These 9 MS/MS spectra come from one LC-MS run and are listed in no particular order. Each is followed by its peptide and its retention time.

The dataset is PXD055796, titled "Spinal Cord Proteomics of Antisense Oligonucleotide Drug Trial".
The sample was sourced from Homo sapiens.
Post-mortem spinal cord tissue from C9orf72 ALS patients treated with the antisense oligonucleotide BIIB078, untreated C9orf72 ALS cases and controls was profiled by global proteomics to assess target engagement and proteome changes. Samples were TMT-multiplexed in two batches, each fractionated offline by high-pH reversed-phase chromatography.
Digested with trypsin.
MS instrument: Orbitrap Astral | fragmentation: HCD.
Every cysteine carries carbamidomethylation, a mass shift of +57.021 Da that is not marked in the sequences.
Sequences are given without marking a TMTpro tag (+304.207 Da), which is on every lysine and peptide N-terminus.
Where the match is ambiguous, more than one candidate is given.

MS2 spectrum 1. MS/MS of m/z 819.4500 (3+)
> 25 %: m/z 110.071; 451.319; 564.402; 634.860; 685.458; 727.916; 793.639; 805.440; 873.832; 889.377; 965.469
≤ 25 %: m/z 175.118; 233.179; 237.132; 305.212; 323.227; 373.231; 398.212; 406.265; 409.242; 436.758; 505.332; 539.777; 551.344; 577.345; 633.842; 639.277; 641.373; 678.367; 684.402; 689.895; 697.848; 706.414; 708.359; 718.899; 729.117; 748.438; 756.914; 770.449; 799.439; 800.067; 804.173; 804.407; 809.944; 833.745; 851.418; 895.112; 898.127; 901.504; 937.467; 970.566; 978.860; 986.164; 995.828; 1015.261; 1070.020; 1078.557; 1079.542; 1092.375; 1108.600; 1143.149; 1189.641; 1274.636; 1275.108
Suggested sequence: TVCGENLPPLTYDQLK
Match confidence: 99%
Ions assigned:
y1 451.319
y2 564.402
y5 970.566
y8 2+ 641.373
y9 2+ 689.895
b1 406.265
b2 505.332
b5 851.418
b6 965.469
b7 1078.557
internal-PPLT 409.242
tag ion 305.212
RT: 10.5 min

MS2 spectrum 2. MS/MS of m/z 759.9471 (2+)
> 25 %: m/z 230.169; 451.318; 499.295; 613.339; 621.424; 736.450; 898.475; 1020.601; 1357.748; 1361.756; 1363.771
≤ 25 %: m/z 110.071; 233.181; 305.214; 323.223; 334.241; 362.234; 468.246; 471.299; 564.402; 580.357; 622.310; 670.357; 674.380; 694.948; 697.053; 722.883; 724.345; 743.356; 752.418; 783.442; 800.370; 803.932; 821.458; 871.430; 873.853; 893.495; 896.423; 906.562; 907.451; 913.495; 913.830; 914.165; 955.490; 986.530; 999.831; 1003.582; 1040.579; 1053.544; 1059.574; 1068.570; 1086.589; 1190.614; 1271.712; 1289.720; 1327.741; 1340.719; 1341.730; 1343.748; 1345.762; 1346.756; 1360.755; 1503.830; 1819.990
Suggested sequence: GHNGLDGLK
Match confidence: 99%
Ions assigned:
y1 451.318
y2 564.402
y3 621.424
y4 736.450
y6 906.562
y7 1020.601
b1 362.234
b2 499.295
b3 613.339
b4 670.357
b5 783.442
b6 898.475
b7 955.490
b8 1068.570
y7-NH3 1003.582
a1 334.241
a2 471.299
a8 1040.579
immonium H 110.071
tag ion 305.214
RT: 2.6 min

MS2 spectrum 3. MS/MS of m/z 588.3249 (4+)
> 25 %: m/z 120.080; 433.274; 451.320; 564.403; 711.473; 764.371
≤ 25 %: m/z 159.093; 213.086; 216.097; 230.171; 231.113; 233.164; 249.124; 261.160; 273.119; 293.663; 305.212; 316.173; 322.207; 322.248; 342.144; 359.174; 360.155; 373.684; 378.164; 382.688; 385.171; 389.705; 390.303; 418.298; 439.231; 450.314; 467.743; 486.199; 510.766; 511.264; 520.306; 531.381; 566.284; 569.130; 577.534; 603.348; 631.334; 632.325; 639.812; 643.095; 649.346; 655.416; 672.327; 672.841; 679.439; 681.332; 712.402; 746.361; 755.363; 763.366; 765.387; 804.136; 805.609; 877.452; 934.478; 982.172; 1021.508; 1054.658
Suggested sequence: QSEDLGSQFTEIFIK
Match confidence: 99%
Ions assigned:
y1 451.320
y2 564.403
y3 711.473
y6 1054.658
b1 433.274
b2 520.306
b3 649.346
b4 764.371
b5 877.452
b6 934.478
b7 1021.508
b3-H2O 631.334
b3-NH3 632.325
b4-H2O 746.361
internal-SQ 216.097
internal-FT-H2O 231.113
internal-IF-CO 233.164
internal-FT 249.124
internal-IF 261.160
internal-GSQ 273.119
internal-FTE-H2O 360.155
internal-FTE 378.164
immonium F 120.080
tag ion 305.212
RT: 13.6 min

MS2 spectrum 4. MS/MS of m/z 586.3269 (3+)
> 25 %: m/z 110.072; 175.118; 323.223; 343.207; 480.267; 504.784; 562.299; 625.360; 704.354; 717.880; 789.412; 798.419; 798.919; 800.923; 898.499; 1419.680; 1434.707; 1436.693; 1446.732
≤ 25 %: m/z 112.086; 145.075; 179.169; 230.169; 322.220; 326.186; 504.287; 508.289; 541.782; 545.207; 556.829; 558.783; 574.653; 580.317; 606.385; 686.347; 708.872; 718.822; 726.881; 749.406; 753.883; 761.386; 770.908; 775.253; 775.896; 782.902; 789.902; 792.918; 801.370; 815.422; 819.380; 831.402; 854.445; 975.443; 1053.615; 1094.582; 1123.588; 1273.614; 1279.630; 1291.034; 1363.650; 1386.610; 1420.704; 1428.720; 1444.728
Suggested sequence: GSGKDSHHPAR
Match confidence: 98%
Ions assigned:
y1 175.118
y3 343.207
y4 480.267
y6 704.354
y7 819.380
b5 1053.615
y6-H2O 686.347
y7-H2O 801.370
p-H2O 3+ 580.317
immonium H 110.072
immonium R-NH3 112.086
RT: 1.3 min

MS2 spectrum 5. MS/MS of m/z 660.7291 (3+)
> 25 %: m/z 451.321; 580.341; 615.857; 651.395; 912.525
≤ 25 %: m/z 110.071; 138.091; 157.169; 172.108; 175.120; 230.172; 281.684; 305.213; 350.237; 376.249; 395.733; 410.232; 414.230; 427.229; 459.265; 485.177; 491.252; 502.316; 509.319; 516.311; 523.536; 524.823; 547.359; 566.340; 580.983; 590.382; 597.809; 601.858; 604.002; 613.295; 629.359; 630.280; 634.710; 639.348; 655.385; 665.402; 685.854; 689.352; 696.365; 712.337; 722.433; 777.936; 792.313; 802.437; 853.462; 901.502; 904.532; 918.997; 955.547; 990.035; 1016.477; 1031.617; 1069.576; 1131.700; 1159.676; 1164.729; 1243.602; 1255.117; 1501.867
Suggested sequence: RTQEVLQAVAEK
Match confidence: 99%
Ions assigned:
y1 451.321
y3 651.395
b2 2+ 281.684
b4 2+ 410.232
b6 1031.617
b6 2+ 516.311
b7 1159.676
b7 2+ 580.341
b8 2+ 615.857
b9 2+ 665.402
y11-H2O 1501.867
b4-NH3 802.437
b5-NH3 901.502
tag ion 305.213
RT: 5.2 min

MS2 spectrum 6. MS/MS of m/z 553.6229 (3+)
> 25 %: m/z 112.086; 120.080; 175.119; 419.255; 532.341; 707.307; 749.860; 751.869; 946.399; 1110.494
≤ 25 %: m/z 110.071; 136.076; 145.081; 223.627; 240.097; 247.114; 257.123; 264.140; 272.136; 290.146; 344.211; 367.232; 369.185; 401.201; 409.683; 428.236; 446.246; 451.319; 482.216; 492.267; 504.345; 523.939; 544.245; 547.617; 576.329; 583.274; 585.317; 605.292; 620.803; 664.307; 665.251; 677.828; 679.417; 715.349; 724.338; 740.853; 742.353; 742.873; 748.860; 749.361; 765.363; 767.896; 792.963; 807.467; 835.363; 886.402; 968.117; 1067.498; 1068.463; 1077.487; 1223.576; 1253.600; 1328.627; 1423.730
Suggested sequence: NLFQQYDRDR
Match confidence: 99%
Ions assigned:
y1 175.119
y2 290.146
y3 446.246
y3 2+ 223.627
y5 724.338
y9 2+ 620.803
b1 419.255
b2 532.341
b4 807.467
b9 2+ 742.873
y2-H2O 272.136
y3-H2O 428.236
y4-NH3 544.245
y5-NH3 707.307
y6-NH3 835.363
y7-NH3 2+ 482.216
y8-NH3 1110.494
y9-NH3 1223.576
a2 504.345
p-H2O 3+ 547.617
internal-QQ 257.123
immonium R-NH3 112.086
immonium F 120.080
immonium Y 136.076
RT: 3.5 min

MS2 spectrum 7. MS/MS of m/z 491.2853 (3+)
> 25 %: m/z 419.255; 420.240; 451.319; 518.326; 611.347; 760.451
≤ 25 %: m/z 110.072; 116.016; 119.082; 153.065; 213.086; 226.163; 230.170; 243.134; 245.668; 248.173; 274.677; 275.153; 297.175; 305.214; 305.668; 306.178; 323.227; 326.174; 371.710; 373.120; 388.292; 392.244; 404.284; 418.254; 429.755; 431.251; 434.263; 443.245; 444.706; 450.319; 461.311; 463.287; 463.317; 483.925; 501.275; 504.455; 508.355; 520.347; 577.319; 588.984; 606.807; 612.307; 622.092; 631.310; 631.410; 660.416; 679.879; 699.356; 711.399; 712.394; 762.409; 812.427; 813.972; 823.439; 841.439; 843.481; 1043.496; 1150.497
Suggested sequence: NVIETCK
Match confidence: 99%
Ions assigned:
y1 451.319
y1 2+ 226.163
y2 611.347
y2 2+ 306.178
y3 712.394
y4 841.439
b1 419.255
b2 518.326
b3 631.410
b4 760.451
b5-H2O 843.481
internal-IE 243.134
internal-VIET 443.245
tag ion 305.214
RT: 3.4 min

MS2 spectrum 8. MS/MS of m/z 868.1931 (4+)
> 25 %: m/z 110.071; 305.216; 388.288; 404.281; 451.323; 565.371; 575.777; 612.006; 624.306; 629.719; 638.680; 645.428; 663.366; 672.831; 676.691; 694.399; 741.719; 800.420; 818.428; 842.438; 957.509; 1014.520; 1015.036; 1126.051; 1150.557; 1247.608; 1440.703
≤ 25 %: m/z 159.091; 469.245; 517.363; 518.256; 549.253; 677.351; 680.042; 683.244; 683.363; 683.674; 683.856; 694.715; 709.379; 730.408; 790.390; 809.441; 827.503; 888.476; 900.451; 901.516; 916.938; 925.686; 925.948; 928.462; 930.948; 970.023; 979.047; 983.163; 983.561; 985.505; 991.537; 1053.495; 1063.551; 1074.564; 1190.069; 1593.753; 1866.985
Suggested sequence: VIQWCTHHKDDPPPPEDDENK
Match confidence: 99%
Ions assigned:
y1 451.323
y2 565.371
y3 694.399
y4 809.441
y6 1053.495
y7 1150.557
y7 2+ 575.777
y8 1247.608
y8 2+ 624.306
y9 2+ 672.831
b1 404.281
b2 517.363
b3 645.428
b5 991.537
b8 2+ 683.856
b10 2+ 957.509
b10 3+ 638.680
b11 2+ 1015.036
b12 2+ 1063.551
b12 3+ 709.379
b13 3+ 741.719
y6-H2O 2+ 518.256
b6-H2O 1074.564
internal-KDD 663.366
internal-HKDD 800.420
immonium H 110.071
immonium W 159.091
tag ion 305.216
RT: 4.0 min

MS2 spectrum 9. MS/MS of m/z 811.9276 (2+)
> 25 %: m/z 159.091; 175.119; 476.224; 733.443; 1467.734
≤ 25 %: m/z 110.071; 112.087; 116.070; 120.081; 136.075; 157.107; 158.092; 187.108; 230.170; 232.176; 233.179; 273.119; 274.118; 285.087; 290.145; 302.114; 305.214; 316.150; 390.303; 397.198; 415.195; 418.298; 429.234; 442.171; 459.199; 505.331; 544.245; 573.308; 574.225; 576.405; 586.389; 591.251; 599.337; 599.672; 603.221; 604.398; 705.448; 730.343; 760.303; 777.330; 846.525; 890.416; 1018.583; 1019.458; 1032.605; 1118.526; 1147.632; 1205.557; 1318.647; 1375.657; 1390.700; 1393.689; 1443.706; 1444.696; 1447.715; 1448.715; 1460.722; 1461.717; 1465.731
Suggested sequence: LSVEIWDWDR
Match confidence: 99%
Ions assigned:
y1 175.119
y2 290.145
y3 476.224
y4 591.251
y5 777.330
y6 890.416
y7 1019.458
y8 1118.526
y9 1205.557
b1 418.298
b2 505.331
b3 604.398
b4 733.443
b5 846.525
b6 1032.605
b7 1147.632
y1-H2O 157.107
y1-NH3 158.092
y2-NH3 273.119
y3-NH3 459.199
y4-NH3 574.225
y5-NH3 760.303
b3-H2O 586.389
a1 390.303
a3 576.405
a4 705.448
internal-SV 187.108
internal-WD-CO 274.118
internal-WD 302.114
internal-SVE 316.150
internal-IWD 415.195
internal-SVEI 429.234
internal-WDWD 603.221
immonium R-NH3 112.087
immonium W 159.091
tag ion 305.214
RT: 13.4 min